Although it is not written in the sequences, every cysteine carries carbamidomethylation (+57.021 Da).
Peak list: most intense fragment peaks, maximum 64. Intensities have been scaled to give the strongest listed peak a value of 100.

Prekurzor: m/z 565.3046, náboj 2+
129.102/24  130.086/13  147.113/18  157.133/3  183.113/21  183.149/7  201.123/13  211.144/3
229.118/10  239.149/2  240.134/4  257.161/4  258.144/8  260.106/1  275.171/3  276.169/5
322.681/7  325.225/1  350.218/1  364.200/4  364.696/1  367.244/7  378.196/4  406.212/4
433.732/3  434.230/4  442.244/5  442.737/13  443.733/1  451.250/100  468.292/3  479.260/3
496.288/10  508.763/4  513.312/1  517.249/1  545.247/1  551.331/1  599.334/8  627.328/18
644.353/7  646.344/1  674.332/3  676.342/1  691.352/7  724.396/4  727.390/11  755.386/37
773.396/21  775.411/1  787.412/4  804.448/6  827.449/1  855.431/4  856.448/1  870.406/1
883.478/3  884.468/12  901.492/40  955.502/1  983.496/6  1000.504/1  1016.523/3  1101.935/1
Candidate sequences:
1. LDPLREMQK | near certain, 99%
Modified residues: none
Formula: C48H84N14O15S
Precursor mass error: -1.3 ppm
Intensity explained: 75%
Cleavages seen: 6 of 8
From protein: Leukocyte receptor cluster member 1 (LENG1, Q96BZ8)
Taxon: Homo sapiens
Neutral mass: 1128.595 Da
Annotated peaks: 147.113 y1; 275.171 y2; 406.212 y3; 691.352 y5; 901.492 y7; 451.250 y7^2; 1016.523 y8; 508.763 y8^2; 229.118 b2; 724.396 b6; 855.431 b7; 983.496 b8; 129.102 y1-18; 130.086 y1-17; 257.161 y2-18; 258.144 y2-17; 517.249 y4-18; 674.332 y5-17; 787.412 y6-17; 883.478 y7-18; 884.468 y7-17; 442.244 y7-18^2; 442.737 y7-17^2; 201.123 a2; 827.449 a7; 955.502 a8; 183.149 int. PL-28; 211.144 int. PL; 260.106 int. MQ; 367.244 int. PLR; 496.288 int. PLRE; 545.247 int. REMQ; 627.328 int. PLREM; 755.386 int. PLREMQ

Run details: Organism: Homo sapiens. Enzymatic digestion was performed using trypsin. Precursors were fragmented using HCD.